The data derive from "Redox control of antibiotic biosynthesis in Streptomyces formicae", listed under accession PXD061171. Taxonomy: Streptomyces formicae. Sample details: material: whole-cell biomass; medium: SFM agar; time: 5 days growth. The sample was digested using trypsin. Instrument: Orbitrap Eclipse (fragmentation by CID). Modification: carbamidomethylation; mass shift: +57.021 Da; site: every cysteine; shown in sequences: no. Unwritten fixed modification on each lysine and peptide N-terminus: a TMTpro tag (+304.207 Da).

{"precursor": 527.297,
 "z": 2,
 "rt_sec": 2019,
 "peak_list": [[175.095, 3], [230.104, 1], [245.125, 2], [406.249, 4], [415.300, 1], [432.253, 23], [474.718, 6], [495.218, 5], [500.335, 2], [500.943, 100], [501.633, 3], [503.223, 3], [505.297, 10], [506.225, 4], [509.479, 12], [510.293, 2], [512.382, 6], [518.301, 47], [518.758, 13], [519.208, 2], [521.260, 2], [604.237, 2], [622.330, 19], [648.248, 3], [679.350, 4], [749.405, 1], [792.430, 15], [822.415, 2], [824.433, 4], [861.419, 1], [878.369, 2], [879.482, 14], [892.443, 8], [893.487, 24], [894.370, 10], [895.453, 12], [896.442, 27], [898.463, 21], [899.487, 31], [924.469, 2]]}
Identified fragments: y2-NH3 (245.125), b1 (406.249), y4 (432.253), b3 (622.330), b4 (679.350), b5 (792.430), b6 (879.482)
Interpretation: TSEGLSR [0.99]
Formula: C37[13C]7H77N11[15N]2O16
Intensity explained: 18%
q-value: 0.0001
Order taken from the database: S2-E3